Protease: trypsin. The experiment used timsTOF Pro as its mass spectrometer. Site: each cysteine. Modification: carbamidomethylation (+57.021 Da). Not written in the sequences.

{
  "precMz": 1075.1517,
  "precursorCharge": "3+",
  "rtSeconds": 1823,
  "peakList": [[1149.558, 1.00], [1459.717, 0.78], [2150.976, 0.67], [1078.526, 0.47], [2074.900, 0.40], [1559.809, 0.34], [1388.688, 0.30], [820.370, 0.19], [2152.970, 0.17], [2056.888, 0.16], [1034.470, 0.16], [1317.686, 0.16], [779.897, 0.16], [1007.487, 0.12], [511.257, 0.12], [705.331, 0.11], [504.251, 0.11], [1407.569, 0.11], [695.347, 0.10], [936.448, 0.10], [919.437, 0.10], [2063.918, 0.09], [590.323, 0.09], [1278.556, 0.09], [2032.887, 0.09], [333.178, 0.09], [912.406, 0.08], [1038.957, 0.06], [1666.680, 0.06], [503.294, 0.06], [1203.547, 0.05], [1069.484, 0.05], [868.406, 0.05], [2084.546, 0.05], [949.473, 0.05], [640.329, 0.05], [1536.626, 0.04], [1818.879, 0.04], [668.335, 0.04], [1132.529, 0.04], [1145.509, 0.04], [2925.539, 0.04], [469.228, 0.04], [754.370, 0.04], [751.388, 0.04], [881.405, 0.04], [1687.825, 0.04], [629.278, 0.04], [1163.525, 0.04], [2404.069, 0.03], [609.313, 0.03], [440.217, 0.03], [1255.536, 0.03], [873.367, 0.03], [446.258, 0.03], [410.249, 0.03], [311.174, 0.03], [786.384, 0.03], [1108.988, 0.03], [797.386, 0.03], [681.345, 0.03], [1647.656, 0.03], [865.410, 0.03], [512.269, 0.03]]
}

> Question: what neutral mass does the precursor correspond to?
Subtract 1.00728 from the m/z and multiply the result by 3: 3222.433 Da.

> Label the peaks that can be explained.
- y3 +DAK, 333.178
- y4 +I, 446.258
- y6 +SG, 590.323
- y7 +D, 705.331
- y8 +D, 820.370
- y9 +V, 919.437
- y10 +D, 1034.470
- y11 +E, 1163.525
- y12 +D, 1278.556
- y13 +E, 1407.569
- y14 +E, 1536.626
- y20, 2074.900
- y22^2+ +AA, 1108.988
- b4, 311.174
- b5 +E, 440.217
- b6 +A, 511.257
- b10, 865.410
- b11 +A, 936.448
- b12 +A, 1007.487
- b13 +A, 1078.526
- b14 +A, 1149.558
- b17 +PAA, 1388.688
- b18 +A, 1459.717
- b20 +VE, 1687.825
- b26, 2404.069
- y11-H2O, 1145.509
- y15-H2O, 1647.656
- y20-H2O, 2056.888
- parent-NH3^3+, 1069.484

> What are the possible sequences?
APAAEAPAADAAAAPAAAVEEEDEDVDDSGIDAK
How sure: 99%
Alternative assignments: nothing close

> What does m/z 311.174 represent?
The peak at m/z 311.174 belongs to b4, i.e. the first 4 residues (APAA), charge 1+.